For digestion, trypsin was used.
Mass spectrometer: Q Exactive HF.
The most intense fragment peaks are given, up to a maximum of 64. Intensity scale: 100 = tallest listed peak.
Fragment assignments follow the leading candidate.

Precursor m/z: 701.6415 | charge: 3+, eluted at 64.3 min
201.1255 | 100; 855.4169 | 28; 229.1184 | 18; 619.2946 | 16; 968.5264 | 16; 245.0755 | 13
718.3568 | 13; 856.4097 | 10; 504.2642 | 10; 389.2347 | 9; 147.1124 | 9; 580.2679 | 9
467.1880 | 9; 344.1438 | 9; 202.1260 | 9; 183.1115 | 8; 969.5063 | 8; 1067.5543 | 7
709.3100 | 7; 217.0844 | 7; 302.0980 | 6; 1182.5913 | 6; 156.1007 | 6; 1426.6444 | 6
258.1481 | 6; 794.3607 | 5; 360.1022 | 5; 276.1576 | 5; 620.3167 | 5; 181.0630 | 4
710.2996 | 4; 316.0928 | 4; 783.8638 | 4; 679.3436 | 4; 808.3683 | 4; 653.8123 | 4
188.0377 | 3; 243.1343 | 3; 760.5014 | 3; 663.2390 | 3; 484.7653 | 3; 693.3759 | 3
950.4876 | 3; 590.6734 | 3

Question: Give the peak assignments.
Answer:
mz,ion
147.1124,y1
276.1576,y2
389.2347,y3
504.2642,y4
619.2946,y5
718.3568,y6
855.4169,y7
484.7653,y8++
1067.5543,y9
1182.5913,y10
1426.6444,y12
229.1184,b2
344.1438,b3
258.1481,y2-H2O
950.4876,y8-H2O
201.1255,a2
243.1343,internal-LE
245.0755,internal-DE
302.0980,internal-DEG
360.1022,internal-DED
467.1880,internal-HVDD

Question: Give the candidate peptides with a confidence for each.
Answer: {"DLDEGM[Oxidation]DEDVIHVDDLEK": "confident"}

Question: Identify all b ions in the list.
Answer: b2 and b3.

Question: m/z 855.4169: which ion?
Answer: m/z 855.4169 corresponds to y7, i.e. the last 7 residues (HVDDLEK), charge 1+.

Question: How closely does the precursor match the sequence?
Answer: m/z calculated: 701.6405. Resulting error: +1.4 ppm.